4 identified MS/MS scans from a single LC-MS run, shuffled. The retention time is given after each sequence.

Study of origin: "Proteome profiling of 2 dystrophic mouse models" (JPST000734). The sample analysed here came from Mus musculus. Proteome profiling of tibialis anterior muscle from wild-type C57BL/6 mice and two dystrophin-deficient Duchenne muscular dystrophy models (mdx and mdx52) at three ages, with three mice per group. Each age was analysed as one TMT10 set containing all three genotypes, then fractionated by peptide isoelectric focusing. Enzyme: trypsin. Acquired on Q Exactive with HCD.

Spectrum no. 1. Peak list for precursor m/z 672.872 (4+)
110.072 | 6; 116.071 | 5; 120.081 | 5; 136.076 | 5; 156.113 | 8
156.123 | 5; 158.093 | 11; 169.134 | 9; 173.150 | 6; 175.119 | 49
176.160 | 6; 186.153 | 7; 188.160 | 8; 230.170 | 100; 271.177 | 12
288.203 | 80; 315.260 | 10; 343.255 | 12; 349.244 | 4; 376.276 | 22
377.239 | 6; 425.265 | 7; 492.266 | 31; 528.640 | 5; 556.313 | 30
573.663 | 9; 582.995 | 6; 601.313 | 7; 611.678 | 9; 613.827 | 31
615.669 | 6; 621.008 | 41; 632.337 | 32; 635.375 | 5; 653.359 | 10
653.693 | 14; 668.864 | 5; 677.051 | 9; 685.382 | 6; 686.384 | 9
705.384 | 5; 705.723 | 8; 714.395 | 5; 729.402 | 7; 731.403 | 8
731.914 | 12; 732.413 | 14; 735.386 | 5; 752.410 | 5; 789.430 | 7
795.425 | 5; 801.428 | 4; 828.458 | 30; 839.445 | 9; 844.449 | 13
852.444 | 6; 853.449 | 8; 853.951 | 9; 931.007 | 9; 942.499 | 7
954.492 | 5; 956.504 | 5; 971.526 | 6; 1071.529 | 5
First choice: [TMT6plex]-FDK[TMT6plex]FN[Deamidated]DK[TMT6plex]YNPVGASELR
How sure: 98%
Peaks accounted for:
* 120.081 = immonium F
* 136.076 = immonium Y
* 158.093 = y1-NH3
* 175.119 = y1
* 230.170 = tag ion
* 271.177 = y2-NH3
* 288.203 = y2
* 349.244 = a1
* 377.239 = b1
* 425.265 = b3(2+)
* 492.266 = b2
* 528.640 = b7(3+)
* 556.313 = b5(2+)
* 582.995 = b8(3+)
* 613.827 = b6(2+)
* 621.008 = b9(3+)
* 632.337 = y6
* 635.375 = internal K[TMT6plex]YN
* 653.359 = b10(3+)
* 653.693 = b10(3+) 13C
* 686.384 = b11(3+)
* 705.384 = b12(3+)
* 705.723 = b12(3+) 13C
* 731.403 = y7
* 731.914 = y11(2+)
* 732.413 = y11(2+) 13C
* 735.386 = internal DK[TMT6plex]FN[Deamidated]
* 789.430 = y12(2+)
* 828.458 = y8
* 931.007 = b9(2+)
* 942.499 = y9
RT (min): 45.0

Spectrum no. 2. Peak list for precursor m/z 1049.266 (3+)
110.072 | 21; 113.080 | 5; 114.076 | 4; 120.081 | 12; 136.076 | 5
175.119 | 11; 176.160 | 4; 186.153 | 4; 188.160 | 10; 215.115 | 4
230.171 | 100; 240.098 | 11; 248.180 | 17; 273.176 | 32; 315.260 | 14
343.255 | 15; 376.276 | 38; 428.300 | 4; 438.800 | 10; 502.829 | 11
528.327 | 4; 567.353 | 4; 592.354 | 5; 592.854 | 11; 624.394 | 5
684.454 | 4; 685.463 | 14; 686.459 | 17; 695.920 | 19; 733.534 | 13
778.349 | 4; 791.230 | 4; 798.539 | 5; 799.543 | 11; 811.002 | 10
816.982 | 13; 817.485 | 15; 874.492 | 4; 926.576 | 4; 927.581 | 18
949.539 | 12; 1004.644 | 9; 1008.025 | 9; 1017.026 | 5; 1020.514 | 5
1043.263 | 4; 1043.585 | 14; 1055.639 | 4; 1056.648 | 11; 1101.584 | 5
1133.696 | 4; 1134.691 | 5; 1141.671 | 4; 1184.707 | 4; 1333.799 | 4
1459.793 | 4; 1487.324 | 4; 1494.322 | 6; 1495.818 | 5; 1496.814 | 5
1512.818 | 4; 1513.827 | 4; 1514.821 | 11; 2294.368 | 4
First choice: [TMT6plex]-VK[TMT6plex]LEQQVDDLEGSLEQE[Methyl]K[TMT6plex]K[TMT6plex]
How sure: 90%
Peaks accounted for:
* 230.171 = tag ion
* 376.276 = y1
* 438.800 = y3(2+)
* 502.829 = y4(2+)
* 567.353 = y5(2+)
* 695.920 = y8(2+)
* 733.534 = y2
* 816.982 = y10(2+)
* 817.485 = y10(2+) 13C
* 874.492 = y11(2+)
* 1004.644 = y4
* 1043.263 = parent-H2O(3+)
* 1133.696 = y5
* 1134.691 = y5 13C
* 1333.799 = y7
RT (min): 56.4

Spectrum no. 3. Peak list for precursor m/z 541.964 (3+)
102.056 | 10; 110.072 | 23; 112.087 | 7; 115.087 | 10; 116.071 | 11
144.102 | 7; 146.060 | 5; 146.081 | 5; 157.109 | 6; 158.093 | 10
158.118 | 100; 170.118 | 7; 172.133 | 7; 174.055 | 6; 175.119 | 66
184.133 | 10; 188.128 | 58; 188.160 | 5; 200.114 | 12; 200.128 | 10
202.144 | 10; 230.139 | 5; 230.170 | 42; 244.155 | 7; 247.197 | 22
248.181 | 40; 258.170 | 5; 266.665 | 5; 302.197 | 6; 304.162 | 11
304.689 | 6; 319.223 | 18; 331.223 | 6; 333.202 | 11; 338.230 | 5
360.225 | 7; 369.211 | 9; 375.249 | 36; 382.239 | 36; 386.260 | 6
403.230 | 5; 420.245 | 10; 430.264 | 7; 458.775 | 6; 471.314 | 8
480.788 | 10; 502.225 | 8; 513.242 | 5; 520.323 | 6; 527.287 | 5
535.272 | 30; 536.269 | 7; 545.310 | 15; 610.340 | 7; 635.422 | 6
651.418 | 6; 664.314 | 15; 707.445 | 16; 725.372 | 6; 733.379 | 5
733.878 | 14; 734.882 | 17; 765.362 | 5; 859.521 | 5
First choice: [TMT6plex]-W[Trp->Kynurenin]DETPK[TMT6plex]TER
How sure: 90%
Peaks accounted for:
* 102.056 = immonium E
* 112.087 = immonium R-NH3
* 157.109 = y1-H2O
* 158.093 = y1-NH3
* 175.119 = y1
* 230.170 = tag ion
* 304.162 = y2
* 420.245 = b1
* 430.264 = y5(2+)
* 480.788 = y6(2+)
* 535.272 = b2
* 545.310 = y7(2+)
* 610.340 = b6(2+)
* 664.314 = b3
* 765.362 = b4
* 859.521 = y5
RT (min): 24.4

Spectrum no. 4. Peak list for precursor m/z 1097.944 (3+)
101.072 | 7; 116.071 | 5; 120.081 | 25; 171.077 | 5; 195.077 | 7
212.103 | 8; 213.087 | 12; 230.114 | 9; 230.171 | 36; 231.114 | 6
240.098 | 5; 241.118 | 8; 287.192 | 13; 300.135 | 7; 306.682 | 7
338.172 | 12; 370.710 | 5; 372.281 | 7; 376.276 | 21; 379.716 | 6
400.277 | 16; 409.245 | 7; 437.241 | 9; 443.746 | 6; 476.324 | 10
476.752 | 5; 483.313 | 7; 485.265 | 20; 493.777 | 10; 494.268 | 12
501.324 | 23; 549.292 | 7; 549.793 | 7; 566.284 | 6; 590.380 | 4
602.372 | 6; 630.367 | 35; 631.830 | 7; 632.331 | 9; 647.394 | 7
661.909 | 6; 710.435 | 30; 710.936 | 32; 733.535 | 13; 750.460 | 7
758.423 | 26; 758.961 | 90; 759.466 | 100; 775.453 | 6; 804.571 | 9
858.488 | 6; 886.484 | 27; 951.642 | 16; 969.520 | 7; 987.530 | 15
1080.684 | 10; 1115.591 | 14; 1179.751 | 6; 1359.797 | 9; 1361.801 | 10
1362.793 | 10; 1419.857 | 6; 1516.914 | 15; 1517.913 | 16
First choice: [TMT6plex]-GLTEQQTQFTSLPDPPE[Methyl]VEFAK[TMT6plex]K[TMT6plex]
How sure: 90%
Peaks accounted for:
* 101.072 = immonium Q
* 120.081 = immonium F
* 212.103 = internal QT-H2O
* 213.087 = internal PD
* 230.114 = internal QT
* 230.171 = tag ion
* 241.118 = internal PE[Methyl]
* 287.192 = b1
* 338.172 = internal PPE[Methyl]
* 372.281 = a2
* 376.276 = y1
* 400.277 = b2
* 437.241 = internal PPE[Methyl]V
* 476.324 = y4(2+)
* 483.313 = b3-H2O
* 501.324 = b3
* 566.284 = internal PPE[Methyl]VE
* 590.380 = y6(2+)
* 602.372 = a4
* 630.367 = b4
* 661.909 = y7(2+)
* 710.435 = y8(2+)
* 710.936 = y8(2+) 13C
* 733.535 = y2
* 758.423 = b5
* 758.961 = y9(2+)
* 759.466 = y9(2+) 13C
* 804.571 = y3
* 858.488 = a6
* 886.484 = b6
* 951.642 = y4
* 969.520 = b7-H2O
* 987.530 = b7
* 1080.684 = y5
* 1115.591 = b8
* 1179.751 = y6
* 1419.857 = y8
* 1516.914 = y9
* 1517.913 = y9 13C
RT (min): 53.1